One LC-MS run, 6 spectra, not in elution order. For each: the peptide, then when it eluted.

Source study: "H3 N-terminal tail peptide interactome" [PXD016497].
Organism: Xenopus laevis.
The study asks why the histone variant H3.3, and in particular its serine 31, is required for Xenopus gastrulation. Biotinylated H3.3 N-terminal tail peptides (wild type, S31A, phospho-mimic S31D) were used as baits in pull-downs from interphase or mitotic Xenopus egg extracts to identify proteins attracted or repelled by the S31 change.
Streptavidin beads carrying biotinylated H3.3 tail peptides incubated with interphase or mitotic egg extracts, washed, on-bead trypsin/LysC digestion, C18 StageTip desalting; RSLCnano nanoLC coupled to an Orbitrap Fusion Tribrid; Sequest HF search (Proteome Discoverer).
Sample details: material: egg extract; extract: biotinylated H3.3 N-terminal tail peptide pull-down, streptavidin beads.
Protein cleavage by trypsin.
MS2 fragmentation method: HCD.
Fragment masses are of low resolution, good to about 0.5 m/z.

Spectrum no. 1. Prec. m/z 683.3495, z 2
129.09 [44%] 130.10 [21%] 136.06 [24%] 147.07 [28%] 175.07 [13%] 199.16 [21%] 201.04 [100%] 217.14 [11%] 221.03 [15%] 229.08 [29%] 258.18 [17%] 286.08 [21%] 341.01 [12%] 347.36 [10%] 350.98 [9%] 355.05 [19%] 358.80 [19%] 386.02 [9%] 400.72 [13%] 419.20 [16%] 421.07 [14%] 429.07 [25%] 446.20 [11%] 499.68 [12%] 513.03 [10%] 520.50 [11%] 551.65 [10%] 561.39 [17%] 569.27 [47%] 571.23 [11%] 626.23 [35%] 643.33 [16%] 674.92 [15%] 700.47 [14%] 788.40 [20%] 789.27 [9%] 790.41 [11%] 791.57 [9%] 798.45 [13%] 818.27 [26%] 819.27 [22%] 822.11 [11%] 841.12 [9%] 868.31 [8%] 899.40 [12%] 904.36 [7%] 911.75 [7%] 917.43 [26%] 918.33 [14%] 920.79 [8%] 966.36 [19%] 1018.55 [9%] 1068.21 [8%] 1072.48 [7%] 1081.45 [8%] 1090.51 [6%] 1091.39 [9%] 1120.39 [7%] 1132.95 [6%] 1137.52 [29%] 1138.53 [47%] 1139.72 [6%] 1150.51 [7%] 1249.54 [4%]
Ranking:
1. DIGYEVKDVAEK: 99%
Peak labels: 147.07 is y1 +K; 446.20 is y4 +VAE; 561.39 is y5 +D; 788.40 is y7 +VK; 917.43 is y8 +E; 1137.52 is y10 +GY; 569.27 is y10^2; 626.23 is y11^2 +I; 229.08 is b2 +DI; 286.08 is b3 +G; 1090.51 is b10; 129.09 is y1-H2O; 899.40 is y8-H2O; 1120.39 is y10-NH3; 1072.48 is b10-H2O; 201.04 is a2; 421.07 is a4; 258.18 is a3 or y2-H2O; 136.06 is Imm-Y; 789.27 is y7 isotope; 918.33 is y8 isotope
Elution time: 31.1 minutes

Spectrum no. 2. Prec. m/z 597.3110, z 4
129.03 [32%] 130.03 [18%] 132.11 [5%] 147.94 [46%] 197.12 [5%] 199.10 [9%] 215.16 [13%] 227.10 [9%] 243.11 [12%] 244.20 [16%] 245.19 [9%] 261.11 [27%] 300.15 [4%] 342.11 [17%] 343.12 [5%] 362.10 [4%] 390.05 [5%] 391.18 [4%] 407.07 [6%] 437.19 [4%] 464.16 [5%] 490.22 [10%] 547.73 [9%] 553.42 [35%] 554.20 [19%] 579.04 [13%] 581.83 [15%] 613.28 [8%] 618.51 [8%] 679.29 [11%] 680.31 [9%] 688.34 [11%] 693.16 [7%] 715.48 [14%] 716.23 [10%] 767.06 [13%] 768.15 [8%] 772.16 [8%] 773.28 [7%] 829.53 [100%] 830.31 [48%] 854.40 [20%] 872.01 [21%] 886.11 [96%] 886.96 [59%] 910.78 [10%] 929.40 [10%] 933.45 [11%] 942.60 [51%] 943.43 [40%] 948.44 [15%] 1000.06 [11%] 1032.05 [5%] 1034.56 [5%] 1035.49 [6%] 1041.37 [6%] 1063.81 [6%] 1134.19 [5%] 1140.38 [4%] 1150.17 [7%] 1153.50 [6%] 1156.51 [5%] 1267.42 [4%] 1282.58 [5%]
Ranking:
1. KVYVKPDM[+15.9949]HLEGEDLLLEIE: 99%
Peak labels: 147.94 is y1 +E; 261.11 is y2 +I; 390.05 is y3 +E; 490.22 is b4; 618.51 is b5 +K; 715.48 is b6 +P; 679.29 is b11^2; 772.16 is b13^2 +GE; 829.53 is b14^2 +D; 553.42 is b14^3; 886.11 is b15^2 +L; 942.60 is b16^2 +L; 1063.81 is b18^2 +LE; 243.11 is y2-H2O; 933.45 is b16-H2O^2
Elution time: 67.9 minutes

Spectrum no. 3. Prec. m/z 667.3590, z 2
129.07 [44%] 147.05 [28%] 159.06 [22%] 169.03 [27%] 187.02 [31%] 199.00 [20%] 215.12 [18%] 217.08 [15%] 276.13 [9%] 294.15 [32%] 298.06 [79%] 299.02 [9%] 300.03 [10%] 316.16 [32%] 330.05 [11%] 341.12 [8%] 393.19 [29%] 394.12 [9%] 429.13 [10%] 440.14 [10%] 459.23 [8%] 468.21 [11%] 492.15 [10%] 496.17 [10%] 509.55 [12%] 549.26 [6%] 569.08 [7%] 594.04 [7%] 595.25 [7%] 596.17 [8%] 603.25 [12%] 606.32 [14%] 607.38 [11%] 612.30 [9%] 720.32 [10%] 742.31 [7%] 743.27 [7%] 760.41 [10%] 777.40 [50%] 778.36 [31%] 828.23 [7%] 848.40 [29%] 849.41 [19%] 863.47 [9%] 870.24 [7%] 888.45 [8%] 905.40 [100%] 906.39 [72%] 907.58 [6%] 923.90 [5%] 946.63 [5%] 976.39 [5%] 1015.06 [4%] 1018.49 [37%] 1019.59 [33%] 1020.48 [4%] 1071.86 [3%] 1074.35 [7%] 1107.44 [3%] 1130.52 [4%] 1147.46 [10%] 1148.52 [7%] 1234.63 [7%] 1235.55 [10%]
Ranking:
1. VSELGAGNGGVVFK: 99%
Peak labels: 147.05 is y1 +K; 294.15 is y2 +F; 393.19 is y3 +V; 492.15 is y4 +V; 549.26 is y5 +G; 606.32 is y6 +G; 720.32 is y7 +N; 777.40 is y8 +G; 848.40 is y9 +A; 905.40 is y10 +G; 1018.49 is y11 +L; 1147.46 is y12 +E; 1234.63 is y13 +S; 187.02 is b2 +VS; 316.16 is b3 +E; 429.13 is b4 +L; 129.07 is y1-H2O; 276.13 is y2-H2O; 760.41 is y8-NH3; 888.45 is y10-NH3; 1130.52 is y12-NH3; 169.03 is b2-H2O; 298.06 is b3-H2O; 468.21 is b5-H2O; 596.17 is b7-H2O; 159.06 is a2; 394.12 is y3 isotope; 778.36 is y8 isotope; 849.41 is y9 isotope; 906.39 is y10 isotope; 1148.52 is y12 isotope
Elution time: 41.7 minutes

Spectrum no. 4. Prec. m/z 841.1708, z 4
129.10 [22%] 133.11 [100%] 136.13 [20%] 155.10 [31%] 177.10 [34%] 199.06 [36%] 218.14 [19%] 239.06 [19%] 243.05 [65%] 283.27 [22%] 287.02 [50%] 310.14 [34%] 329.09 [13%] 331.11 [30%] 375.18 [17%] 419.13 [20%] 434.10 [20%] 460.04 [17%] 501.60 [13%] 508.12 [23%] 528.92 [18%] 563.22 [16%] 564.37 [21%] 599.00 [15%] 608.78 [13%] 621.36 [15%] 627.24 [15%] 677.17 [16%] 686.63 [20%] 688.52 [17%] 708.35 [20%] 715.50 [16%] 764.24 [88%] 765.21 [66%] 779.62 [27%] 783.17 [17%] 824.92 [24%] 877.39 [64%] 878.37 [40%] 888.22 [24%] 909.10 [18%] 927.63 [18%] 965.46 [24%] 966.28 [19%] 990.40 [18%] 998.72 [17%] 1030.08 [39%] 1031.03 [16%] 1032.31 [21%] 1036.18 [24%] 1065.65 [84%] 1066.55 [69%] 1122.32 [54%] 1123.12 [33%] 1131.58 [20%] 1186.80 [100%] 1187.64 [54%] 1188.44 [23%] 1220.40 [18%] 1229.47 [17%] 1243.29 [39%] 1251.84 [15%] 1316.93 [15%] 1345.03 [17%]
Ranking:
1. TAHFGLLFDEYQGLSHLEALEILSNESEAK: 99%
Peak labels: 218.14 is y2 +AK; 434.10 is y4 +SE; 563.22 is y5 +E; 677.17 is y6 +N; 764.24 is y7 +S; 877.39 is y8 +L; 990.40 is y9 +I; 310.14 is b3 +TAH; 627.24 is b6 +FGL; 1131.58 is b10; 909.10 is b16^2; 965.46 is b17^2 +L; 1030.08 is b18^2 +E; 1065.65 is b19^2 +A; 1122.32 is b20^2 +L; 1186.80 is b21^2 +E; 1243.29 is b22^2 +I; 129.10 is y1-H2O; 329.09 is y3-H2O; 155.10 is b2-H2O; 136.13 is Imm-Y; 878.37 is y8 isotope
Elution time: 102.1 minutes

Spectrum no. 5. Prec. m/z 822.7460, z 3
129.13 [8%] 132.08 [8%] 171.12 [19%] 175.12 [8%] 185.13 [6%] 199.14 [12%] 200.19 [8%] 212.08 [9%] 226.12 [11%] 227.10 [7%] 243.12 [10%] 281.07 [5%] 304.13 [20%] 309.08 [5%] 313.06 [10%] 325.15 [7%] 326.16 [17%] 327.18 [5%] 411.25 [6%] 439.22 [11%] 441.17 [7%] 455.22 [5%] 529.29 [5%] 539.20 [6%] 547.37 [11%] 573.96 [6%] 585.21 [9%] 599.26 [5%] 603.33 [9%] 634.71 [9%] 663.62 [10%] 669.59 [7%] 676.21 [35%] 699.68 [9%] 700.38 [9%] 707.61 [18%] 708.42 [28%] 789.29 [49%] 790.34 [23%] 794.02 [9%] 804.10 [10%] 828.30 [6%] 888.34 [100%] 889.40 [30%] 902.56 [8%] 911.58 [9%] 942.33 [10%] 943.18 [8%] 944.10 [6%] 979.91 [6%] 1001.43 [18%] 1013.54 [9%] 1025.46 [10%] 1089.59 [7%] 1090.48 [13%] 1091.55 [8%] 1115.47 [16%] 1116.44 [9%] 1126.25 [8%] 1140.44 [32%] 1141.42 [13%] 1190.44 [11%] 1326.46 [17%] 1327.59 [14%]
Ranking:
1. VVNQGNGKDLDPNNIVLEQDER: 99%
Peak labels: 175.12 is y1 +R; 304.13 is y2 +E; 676.21 is y5 +EQD; 789.29 is y6 +L; 888.34 is y7 +V; 1001.43 is y8 +I; 1115.47 is y9 +N; 1326.46 is y11 +PN; 663.62 is y11^2; 1013.54 is y18^2; 199.14 is b2 +VV; 313.06 is b3 +N; 441.17 is b4 +Q; 1025.46 is b10; 1140.44 is b11 +D; 529.29 is y4-H2O; 171.12 is a2; 790.34 is y6 isotope; 889.40 is y7 isotope; 1116.44 is y9 isotope; 1141.42 is b11 isotope; 1327.59 is y11 isotope
Elution time: 42.1 minutes

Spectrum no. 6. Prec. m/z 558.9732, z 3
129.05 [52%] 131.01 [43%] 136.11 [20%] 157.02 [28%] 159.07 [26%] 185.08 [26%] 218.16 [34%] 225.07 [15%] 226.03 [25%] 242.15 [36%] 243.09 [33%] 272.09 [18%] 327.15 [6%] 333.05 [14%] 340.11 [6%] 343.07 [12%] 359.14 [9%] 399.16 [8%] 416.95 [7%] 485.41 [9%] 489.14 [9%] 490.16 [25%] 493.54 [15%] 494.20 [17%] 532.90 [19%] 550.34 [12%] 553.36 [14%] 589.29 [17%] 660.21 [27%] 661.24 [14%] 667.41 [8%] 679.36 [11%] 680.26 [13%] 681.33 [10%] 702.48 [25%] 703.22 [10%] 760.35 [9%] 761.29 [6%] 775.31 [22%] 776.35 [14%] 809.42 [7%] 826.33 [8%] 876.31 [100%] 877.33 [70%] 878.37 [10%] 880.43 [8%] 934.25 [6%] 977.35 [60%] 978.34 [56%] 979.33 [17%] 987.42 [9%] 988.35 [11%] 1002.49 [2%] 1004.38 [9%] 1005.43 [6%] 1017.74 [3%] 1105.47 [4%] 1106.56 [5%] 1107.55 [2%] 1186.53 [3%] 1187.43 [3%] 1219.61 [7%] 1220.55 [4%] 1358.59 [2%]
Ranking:
1. TGLAINKPAEFTVDAK: 99%
Peak labels: 218.16 is y2 +AK; 333.05 is y3 +D; 680.26 is y6 +FTV; 809.42 is y7 +E; 880.43 is y8 +A; 977.35 is y9 +P; 1105.47 is y10 +K; 1219.61 is y11 +N; 702.48 is y13^2 +AI; 159.07 is b2 +TG; 272.09 is b3 +L; 343.07 is b4 +A; 129.05 is y1-H2O; 131.01 is a2; 489.14 is y9^2 or b10-H2O^2; 1220.55 is y11 isotope
Elution time: 42.9 minutes